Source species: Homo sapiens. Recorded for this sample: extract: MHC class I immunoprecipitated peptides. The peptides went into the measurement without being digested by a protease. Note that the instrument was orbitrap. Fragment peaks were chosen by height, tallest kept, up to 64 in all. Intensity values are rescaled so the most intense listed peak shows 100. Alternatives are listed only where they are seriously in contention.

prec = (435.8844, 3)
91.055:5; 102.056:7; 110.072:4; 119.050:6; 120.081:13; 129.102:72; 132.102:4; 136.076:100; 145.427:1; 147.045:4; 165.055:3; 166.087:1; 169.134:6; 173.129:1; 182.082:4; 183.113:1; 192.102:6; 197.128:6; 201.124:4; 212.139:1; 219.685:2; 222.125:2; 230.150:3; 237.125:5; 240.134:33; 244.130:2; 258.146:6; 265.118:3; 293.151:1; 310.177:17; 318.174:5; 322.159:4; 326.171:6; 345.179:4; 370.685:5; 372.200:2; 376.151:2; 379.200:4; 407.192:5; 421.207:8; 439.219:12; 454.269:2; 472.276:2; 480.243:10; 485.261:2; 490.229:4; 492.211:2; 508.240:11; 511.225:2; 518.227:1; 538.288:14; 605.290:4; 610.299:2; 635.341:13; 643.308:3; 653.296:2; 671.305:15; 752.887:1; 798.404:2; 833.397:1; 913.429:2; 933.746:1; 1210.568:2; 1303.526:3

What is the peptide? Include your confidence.
YTKDYPVEKY
ID confidence: secure

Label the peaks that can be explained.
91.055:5 [unknown]; 102.056:7 [Imm-E]; 110.072:4 [unknown]; 119.050:6 [unknown]; 120.081:13 [unknown]; 129.102:72 [unknown]; 132.102:4 [unknown]; 136.076:100 [Imm-Y]; 145.427:1 [unknown]; 147.045:4 [unknown]; 165.055:3 [unknown]; 166.087:1 [unknown]; 169.134:6 [internal PV-CO]; 173.129:1 [unknown]; 182.082:4 [y1]; 183.113:1 [unknown]; 192.102:6 [unknown]; 197.128:6 [internal PV]; 201.124:4 [unknown]; 212.139:1 [internal TK-H2O]; 219.685:2 [unknown]; 222.125:2 [unknown]; 230.150:3 [internal TK]; 237.125:5 [a2]; 240.134:33 [internal EK-H2O]; 244.130:2 [internal KD]; 258.146:6 [internal EK]; 265.118:3 [b2]; 293.151:1 [y2-NH3]; 310.177:17 [y2]; 318.174:5 [y5²⁺]; 322.159:4 [unknown]; 326.171:6 [internal PVE]; 345.179:4 [internal TKD]; 370.685:5 [unknown]; 372.200:2 [unknown]; 376.151:2 [internal DYP]; 379.200:4 [unknown]; 407.192:5 [internal KDY]; 421.207:8 [y3-H2O]; 439.219:12 [y3]; 454.269:2 [internal PVEK]; 472.276:2 [unknown]; 480.243:10 [a4]; 485.261:2 [unknown]; 490.229:4 [b4-H2O]; 492.211:2 [unknown]; 508.240:11 [b4]; 511.225:2 [unknown]; 518.227:1 [unknown]; 538.288:14 [y4]; 605.290:4 [unknown]; 610.299:2 [unknown]; 635.341:13 [y5]; 643.308:3 [a5]; 653.296:2 [b5-H2O]; 671.305:15 [b5]; 752.887:1 [unknown]; 798.404:2 [y6]; 833.397:1 [unknown]; 913.429:2 [y7]; 933.746:1 [unknown]; 1210.568:2 [unknown]; 1303.526:3 [unknown]

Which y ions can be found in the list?
y1, y2, y3, y4, y5, y6 and y7.

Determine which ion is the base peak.
Peak m/z 136.076 -> Imm-Y: the immonium ion of tyrosine.

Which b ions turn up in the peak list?
b2, b4 and b5.

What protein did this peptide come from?
Short/branched chain specific acyl-CoA dehydrogenase, mitochondrial (ACADSB, P45954), residues 394 to 403.